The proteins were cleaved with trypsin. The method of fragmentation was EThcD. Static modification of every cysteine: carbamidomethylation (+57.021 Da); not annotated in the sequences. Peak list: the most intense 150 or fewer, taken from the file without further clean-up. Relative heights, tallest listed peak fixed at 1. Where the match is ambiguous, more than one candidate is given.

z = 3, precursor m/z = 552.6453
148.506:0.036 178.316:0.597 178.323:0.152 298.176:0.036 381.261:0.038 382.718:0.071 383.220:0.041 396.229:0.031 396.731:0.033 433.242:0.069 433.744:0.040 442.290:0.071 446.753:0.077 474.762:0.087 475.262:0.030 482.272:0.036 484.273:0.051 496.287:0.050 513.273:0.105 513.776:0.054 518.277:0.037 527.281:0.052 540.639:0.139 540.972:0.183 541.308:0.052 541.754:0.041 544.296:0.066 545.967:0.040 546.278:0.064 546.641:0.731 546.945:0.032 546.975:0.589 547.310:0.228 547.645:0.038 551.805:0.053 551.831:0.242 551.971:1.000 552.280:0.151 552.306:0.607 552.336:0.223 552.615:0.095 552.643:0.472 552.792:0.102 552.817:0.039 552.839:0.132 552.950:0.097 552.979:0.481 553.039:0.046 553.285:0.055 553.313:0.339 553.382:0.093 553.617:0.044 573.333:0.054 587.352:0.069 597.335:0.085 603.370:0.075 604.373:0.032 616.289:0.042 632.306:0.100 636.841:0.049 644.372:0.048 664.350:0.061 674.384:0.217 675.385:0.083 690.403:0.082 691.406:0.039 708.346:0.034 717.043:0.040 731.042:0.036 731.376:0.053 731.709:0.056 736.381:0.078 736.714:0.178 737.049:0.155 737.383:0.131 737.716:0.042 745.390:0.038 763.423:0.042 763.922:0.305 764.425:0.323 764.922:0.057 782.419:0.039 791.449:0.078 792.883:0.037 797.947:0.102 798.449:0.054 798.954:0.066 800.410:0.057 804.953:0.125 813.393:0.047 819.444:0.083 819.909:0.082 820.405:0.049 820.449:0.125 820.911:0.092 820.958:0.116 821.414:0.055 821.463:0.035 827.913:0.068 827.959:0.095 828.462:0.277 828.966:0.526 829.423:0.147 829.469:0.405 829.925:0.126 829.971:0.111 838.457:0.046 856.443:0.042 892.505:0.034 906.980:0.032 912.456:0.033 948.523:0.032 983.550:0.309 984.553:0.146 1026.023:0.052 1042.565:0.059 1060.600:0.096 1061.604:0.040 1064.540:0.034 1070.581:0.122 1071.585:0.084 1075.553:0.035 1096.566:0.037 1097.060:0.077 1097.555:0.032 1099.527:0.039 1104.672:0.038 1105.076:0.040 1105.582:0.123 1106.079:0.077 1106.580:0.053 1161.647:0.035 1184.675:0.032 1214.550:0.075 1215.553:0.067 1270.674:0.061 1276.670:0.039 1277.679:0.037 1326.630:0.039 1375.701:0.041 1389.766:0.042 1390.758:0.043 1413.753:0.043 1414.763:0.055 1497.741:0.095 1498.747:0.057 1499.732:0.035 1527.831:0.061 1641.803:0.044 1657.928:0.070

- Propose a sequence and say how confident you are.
    LHLDTLATTSLETLK: high, 99%

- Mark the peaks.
  m/z 381.261: c3
m/z 382.718: b7++
m/z 383.220: b7++ isotope
m/z 396.229: y7++
m/z 433.242: b8++
m/z 433.744: b8++ isotope
m/z 446.753: y8++
m/z 474.762: b9-H2O++
m/z 475.262: b9-H2O++ isotope
m/z 482.272: y9++
m/z 496.287: c4
m/z 518.277: b10-H2O++
m/z 527.281: b10++
m/z 546.641: precursor-H2O+++
m/z 546.975: precursor-H2O+++ isotope
m/z 547.310: precursor-H2O+++ 2nd isotope
m/z 547.645: precursor-H2O+++ 3rd isotope
m/z 552.643: precursor+++
m/z 587.352: z5
m/z 597.335: c5
m/z 603.370: y5
m/z 604.373: y5 isotope
m/z 674.384: z6
m/z 675.385: z6 isotope
m/z 690.403: y6
m/z 691.406: y6 isotope
m/z 763.922: c14++
m/z 764.425: b7
m/z 791.449: y7
m/z 828.462: precursor++
m/z 828.966: precursor++ isotope
m/z 829.469: precursor++ 2nd isotope
m/z 829.971: precursor++ 3rd isotope
m/z 892.505: y8
m/z 948.523: z9+H
m/z 983.550: c9
m/z 984.553: c9 isotope
m/z 1060.600: z10
m/z 1061.604: z10+H
m/z 1070.581: c10
m/z 1071.585: c10 isotope
m/z 1161.647: z11
m/z 1276.670: z12
m/z 1277.679: z12+H
m/z 1389.766: z13
m/z 1390.758: z13+H
m/z 1413.753: c13
m/z 1414.763: c13 isotope
m/z 1527.831: z14+H

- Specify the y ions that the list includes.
  y5, y6, y7, y8 and y9.